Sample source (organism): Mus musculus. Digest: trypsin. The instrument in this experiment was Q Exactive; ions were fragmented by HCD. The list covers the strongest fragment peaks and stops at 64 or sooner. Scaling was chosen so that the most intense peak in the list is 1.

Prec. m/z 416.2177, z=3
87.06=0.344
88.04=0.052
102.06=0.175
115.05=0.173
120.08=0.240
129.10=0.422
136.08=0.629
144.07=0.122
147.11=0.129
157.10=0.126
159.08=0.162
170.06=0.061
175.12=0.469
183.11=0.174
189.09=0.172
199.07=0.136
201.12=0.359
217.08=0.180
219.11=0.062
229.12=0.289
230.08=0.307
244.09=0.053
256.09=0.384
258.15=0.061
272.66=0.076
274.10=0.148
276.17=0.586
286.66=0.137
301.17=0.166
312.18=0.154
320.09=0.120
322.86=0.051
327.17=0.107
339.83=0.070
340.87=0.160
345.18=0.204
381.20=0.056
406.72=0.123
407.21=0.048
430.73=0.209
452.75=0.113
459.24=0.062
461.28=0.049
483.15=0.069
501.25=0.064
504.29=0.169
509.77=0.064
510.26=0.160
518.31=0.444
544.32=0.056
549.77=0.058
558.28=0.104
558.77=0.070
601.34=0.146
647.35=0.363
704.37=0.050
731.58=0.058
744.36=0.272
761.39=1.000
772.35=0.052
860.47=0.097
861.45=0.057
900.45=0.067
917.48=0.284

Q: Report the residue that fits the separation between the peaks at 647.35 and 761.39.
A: Subtraction gives 114.04, which matches the residue mass of asparagine (N) (114.04).

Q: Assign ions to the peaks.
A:
m/z 175.12: y1 +R
m/z 276.17: y2 +T
m/z 518.31: y3 +K(gg)
m/z 647.35: y4 +E
m/z 761.39: y5 +N
m/z 381.20: y5^2
m/z 860.47: y6 +V
m/z 430.73: y6^2
m/z 917.48: y7 +G
m/z 459.24: y7^2
m/z 509.77: y8^2 +T
m/z 229.12: b2 +ID
m/z 744.36: y5-NH3
m/z 900.45: y7-NH3
m/z 501.25: y8-NH3^2
m/z 558.28: y9-H2O^2
m/z 558.77: y9-NH3^2
m/z 201.12: a2
m/z 129.10: int GV-CO
m/z 157.10: int GV
m/z 159.08: int TG
m/z 189.09: int DT-CO
m/z 199.07: int DT-H2O
m/z 217.08: int DT
m/z 244.09: int NE
m/z 256.09: int DTG-H2O
m/z 258.15: int TGV
m/z 274.10: int DTG
m/z 87.06: imm. N
m/z 88.04: imm. D
m/z 102.06: imm. E

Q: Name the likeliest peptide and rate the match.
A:
* IDTGVNEK(gg)TR, 0.99

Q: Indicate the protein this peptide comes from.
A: Pericentriolar material 1 protein (Pcm1, Q9R0L6), residues 720 to 729.

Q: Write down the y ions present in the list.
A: y1, y2, y3, y4, y5, y6, y7 and y8.

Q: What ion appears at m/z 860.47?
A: Peak at m/z 860.47, assigned y6: the last 6 residues (VNEKTR), charge 1+.